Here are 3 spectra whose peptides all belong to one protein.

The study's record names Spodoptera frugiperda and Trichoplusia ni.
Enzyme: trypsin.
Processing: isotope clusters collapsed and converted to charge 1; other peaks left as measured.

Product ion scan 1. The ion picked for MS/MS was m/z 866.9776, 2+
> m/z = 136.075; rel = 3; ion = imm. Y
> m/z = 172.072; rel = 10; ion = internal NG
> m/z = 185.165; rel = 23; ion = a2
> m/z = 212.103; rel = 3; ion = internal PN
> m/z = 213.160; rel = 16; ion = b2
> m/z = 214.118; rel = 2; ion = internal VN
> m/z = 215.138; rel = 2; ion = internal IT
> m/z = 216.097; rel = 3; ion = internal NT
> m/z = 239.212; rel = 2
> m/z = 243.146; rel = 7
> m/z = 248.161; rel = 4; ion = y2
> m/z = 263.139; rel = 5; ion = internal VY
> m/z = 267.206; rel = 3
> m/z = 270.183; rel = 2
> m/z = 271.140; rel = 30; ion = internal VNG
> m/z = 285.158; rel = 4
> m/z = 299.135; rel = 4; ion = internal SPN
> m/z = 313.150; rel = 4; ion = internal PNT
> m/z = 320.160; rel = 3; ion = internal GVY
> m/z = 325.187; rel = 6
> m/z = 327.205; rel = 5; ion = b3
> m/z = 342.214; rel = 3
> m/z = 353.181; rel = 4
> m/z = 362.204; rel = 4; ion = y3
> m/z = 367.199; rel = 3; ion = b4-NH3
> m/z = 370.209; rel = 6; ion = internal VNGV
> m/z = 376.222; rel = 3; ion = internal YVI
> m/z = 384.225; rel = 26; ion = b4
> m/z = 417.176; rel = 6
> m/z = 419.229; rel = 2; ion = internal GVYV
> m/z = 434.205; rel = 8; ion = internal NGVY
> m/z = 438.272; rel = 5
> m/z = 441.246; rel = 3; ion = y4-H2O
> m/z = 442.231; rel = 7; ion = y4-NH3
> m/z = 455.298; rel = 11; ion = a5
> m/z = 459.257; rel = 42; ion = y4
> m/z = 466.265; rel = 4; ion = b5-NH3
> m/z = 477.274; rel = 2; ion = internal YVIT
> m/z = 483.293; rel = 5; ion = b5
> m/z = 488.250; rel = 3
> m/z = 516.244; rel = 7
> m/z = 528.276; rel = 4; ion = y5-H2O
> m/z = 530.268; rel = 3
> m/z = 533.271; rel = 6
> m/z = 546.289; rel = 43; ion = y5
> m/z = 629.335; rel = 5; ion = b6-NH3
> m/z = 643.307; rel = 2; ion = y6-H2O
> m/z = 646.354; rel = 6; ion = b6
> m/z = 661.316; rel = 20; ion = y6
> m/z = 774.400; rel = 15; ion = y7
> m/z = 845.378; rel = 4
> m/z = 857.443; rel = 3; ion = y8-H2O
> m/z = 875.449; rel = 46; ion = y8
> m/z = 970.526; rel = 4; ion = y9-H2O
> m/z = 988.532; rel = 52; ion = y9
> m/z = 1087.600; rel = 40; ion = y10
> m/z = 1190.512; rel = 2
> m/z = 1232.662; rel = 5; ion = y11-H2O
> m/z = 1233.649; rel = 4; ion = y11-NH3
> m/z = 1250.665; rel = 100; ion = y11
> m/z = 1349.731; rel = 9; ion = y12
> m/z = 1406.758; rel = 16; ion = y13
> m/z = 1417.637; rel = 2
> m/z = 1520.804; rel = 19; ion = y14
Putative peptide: IVNGVYVITLDSPNTK [99%]

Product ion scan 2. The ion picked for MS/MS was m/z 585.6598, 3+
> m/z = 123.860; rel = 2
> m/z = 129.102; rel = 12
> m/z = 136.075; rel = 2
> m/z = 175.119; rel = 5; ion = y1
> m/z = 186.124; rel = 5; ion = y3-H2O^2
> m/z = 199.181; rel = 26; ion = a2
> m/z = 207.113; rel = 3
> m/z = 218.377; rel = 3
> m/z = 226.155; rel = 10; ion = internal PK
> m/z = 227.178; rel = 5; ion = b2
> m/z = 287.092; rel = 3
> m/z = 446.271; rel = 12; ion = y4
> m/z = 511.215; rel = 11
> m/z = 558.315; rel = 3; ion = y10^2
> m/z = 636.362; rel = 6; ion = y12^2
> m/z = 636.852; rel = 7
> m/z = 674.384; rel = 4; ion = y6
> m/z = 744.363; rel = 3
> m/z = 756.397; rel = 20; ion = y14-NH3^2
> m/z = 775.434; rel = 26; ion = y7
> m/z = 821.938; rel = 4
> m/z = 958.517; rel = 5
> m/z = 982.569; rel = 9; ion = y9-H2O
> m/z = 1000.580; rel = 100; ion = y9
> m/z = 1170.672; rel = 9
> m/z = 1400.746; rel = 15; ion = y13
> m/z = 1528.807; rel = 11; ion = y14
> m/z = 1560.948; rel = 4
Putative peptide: LLQEGVDPKTLDGLTR [99%]

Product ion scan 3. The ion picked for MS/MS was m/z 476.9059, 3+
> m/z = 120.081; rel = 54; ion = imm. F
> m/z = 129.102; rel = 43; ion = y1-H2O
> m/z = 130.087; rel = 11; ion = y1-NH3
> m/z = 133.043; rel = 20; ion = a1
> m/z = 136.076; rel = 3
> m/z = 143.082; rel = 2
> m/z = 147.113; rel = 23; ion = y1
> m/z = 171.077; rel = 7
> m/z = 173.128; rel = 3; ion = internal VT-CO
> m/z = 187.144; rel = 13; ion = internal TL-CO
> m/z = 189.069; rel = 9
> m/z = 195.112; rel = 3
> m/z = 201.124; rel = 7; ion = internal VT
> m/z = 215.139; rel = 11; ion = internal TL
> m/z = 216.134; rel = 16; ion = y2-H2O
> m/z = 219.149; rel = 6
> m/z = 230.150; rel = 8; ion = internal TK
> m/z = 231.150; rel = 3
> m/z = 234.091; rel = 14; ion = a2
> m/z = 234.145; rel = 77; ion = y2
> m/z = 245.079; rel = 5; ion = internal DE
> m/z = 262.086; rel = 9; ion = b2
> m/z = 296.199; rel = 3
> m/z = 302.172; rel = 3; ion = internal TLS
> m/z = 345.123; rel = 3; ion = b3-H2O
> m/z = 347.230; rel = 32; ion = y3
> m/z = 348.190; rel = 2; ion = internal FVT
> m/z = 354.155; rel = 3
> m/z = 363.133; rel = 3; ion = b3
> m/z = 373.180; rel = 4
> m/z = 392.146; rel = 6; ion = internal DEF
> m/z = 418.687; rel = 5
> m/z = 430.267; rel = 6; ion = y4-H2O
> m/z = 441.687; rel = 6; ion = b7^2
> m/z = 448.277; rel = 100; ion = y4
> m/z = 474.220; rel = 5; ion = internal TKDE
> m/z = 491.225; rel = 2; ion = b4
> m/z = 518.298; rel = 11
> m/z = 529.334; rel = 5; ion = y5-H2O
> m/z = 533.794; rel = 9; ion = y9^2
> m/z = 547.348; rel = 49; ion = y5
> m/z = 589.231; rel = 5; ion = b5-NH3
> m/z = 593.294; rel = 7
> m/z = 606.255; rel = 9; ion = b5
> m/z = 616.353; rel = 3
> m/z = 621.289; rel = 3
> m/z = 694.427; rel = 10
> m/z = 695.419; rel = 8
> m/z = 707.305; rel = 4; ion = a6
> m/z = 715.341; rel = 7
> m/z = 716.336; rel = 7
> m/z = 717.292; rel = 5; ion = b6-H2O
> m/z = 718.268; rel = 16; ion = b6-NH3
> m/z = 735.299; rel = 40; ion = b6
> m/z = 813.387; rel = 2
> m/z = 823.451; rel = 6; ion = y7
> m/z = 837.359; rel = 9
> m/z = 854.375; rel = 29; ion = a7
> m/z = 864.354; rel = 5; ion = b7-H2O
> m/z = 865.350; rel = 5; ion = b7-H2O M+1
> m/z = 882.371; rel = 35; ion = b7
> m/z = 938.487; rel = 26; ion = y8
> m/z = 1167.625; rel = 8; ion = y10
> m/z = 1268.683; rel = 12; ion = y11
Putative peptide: C[Carbamidomethyl]TTKDEFVTLSK [99%]

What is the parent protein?
Trifunctional enzyme subunit alpha, mitochondrial (LOC113493488, A0A7E5VG73, Trichoplusia ni).

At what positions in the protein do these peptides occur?
IVNGVYVITLDSPNTK (42-57), CTTKDEFVTLSK (107-118), LLQEGVDPKTLDGLTR (559-574).

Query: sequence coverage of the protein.
6% of the protein: 44 of 761 residues.